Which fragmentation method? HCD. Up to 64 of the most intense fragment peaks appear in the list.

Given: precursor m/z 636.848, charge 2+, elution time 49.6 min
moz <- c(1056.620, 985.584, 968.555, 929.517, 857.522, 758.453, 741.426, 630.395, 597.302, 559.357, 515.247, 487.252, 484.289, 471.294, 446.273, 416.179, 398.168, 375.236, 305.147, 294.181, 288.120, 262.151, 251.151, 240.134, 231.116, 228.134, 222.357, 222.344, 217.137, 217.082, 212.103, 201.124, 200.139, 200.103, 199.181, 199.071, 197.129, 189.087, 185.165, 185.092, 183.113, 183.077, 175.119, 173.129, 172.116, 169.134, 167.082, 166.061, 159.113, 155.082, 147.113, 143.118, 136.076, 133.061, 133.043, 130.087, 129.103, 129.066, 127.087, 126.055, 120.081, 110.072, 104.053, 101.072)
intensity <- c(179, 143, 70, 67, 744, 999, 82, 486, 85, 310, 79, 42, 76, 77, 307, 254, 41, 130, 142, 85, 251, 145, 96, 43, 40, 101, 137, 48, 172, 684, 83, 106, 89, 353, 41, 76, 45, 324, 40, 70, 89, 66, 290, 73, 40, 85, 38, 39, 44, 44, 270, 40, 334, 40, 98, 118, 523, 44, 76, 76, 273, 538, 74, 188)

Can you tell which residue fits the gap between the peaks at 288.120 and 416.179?
The spacing comes out at 128.059. That corresponds to glutamine (Q), residue mass 128.059.

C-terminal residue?
Arginine (R).

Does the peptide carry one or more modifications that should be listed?
No reportable modification.

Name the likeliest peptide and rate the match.
SEAQVQALALSR
Reliability: 99%

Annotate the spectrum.
101.07 = immonium Q | 173.13 = LS-CO internal | 175.12 = y1 | 183.11 = LS-H2O internal | 189.09 = a2 | 199.07 = b2-H2O | 200.10 = AQ internal | 200.14 = QV-CO internal | 201.12 = LS internal | 217.08 = b2 | 228.13 = QV internal | 262.15 = y2 | 288.12 = b3 | 375.24 = y3 | 398.17 = b4-H2O | 416.18 = b4 | 446.27 = y4 | 484.29 = y9-H2O^2+ | 487.25 = a5 | 515.25 = b5 | 559.36 = y5 | 630.40 = y6 | 741.43 = y7-NH3 | 758.45 = y7 | 857.52 = y8 | 968.56 = y9-NH3 | 985.58 = y9 | 1056.62 = y10

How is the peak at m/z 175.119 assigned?
Identity of m/z 175.119: y1 - the last residue (R), charge 1+.

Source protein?
Transcriptional regulator ATRX (ATRX, P46100), residues 2365 to 2376.